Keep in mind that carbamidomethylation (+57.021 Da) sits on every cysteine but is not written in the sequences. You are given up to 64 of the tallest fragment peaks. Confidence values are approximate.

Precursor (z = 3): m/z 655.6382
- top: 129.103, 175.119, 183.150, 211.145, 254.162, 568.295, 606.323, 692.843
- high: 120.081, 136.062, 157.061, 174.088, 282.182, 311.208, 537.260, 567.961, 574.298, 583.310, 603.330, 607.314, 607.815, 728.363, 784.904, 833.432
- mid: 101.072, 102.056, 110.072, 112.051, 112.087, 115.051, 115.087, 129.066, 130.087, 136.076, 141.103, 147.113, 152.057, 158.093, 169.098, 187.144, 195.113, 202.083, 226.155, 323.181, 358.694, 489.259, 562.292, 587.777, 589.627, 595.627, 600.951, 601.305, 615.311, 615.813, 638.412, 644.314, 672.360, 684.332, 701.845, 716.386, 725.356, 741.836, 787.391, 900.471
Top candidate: NSPLAPLTCQS(+79.97)PNSSRR [90%]
Modifications: phosphorylation on S11
Mass error: -0.4 ppm
Share of listed intensity explained: 29%
Order not fixed by the main ion series: N1-S2, P3-A5, P6-S11, P12-R16
Matched peaks:
imm Q 101.07
imm R-NH3 112.09
y1-NH3 158.09
a2 174.09
y1 175.12
b2 202.08
internal PLA 282.18
y6++ 358.69
b6-H2O 562.29
y10-H3PO4++ 587.78
y11-H3PO4++ 644.31
y12-H3PO4++ 692.84
y6 716.39
y13-H3PO4++ 728.36
y12++ 741.84
y14-H3PO4++ 784.90
y15-H3PO4++ 833.43

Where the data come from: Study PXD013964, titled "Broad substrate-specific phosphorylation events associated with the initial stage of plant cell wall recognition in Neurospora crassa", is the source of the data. Sample from Neurospora crassa. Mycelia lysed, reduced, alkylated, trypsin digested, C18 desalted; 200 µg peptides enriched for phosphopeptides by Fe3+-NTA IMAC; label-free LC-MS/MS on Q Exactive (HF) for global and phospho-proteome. Conditions of this sample: strain: FGSC 2489; genotype: wild type; medium: Vogel's salts, pre-grown on 2% sucrose; treatment: D-glucose; dose: 2 mM; time: 2 minute; extract: IMAC phosphopeptide enrichment.